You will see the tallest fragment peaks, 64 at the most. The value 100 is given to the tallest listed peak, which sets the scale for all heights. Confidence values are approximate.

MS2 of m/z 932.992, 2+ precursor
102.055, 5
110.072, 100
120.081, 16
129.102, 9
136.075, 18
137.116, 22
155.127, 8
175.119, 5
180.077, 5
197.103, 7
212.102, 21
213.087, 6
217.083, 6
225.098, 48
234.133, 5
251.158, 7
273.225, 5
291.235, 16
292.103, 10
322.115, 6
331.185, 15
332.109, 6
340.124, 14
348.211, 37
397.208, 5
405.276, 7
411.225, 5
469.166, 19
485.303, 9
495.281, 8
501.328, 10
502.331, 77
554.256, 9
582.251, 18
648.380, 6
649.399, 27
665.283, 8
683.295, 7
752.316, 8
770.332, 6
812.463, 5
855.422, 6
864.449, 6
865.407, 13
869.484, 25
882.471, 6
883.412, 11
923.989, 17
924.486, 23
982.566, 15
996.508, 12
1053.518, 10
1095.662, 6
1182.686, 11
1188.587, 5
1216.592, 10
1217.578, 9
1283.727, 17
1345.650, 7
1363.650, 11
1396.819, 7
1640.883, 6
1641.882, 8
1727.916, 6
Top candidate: HSDELTSLLGYFPNK[+8.0142]K[+8.0142]
How sure: secure
Mods: a heavy SILAC label on K15 and a heavy SILAC label on K16
Formula: C72[13C]12H129N17[15N]4O26
Theoretical neutral mass: 1863.9702 Da
Explained intensity: 86%
Backbone bonds with an ion: 15 of 15
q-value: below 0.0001
Protein's organism: Homo sapiens
Order not fixed by the main ion series: none
Labelled peaks:
imm H: 110.072
y4: 502.331
b2: 225.098
int(PNK[+8.0142]): 348.211
y5: 649.399
y7: 869.484
precursor-NH3++: 924.486
y1-H2O: 137.116
int(PN): 212.102
b4: 469.166
b5: 582.251
imm Y: 136.075
y11: 1283.727
precursor-H2O++: 923.989
y2: 291.235
imm F: 120.081
y8: 982.566
b3: 340.124
b8-H2O: 865.407
b8: 883.412
b12: 1363.650
y10: 1182.686
b11: 1216.592
b10: 1053.518
y4-NH3: 485.303
a5: 554.256
b7-H2O: 752.316
y1: 155.127
int(FPNK[+8.0142]): 495.281
y14 isotope: 1641.882
b6-H2O: 665.283
a2: 197.103
y12: 1396.819
b6: 683.295
b12-H2O: 1345.650
y3: 405.276
int(NK[+8.0142]): 251.158
y15: 1727.916
y14: 1640.883
b7: 770.332
a8: 855.422
b3-H2O: 322.115
int(SDE): 332.109
a11: 1188.587
y6: 812.463
imm E: 102.055
y2-H2O: 273.225

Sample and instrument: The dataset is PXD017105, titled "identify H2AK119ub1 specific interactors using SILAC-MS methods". Sample source (organism): Homo sapiens. The study seeks nuclear proteins that bind specifically to nucleosomes carrying H2A lysine 119 monoubiquitination. Immobilised unmodified H2A or H2AK119ub1 mononucleosomes were incubated with SILAC light or heavy 293T nuclear extracts, and the pull-downs were combined and analysed in forward and label-swapped reverse experiments, each in duplicate. Recorded for this sample: strain: HEK293T; material: nuclear extract pull-down; extract: mononucleosome pull-down, in-gel digest; bait: H2AK119ub1 mononucleosome and unmodified H2A mononucleosome mixed. Proteins were digested with trypsin. The instrument in this experiment was Q Exactive; ions were fragmented by HCD.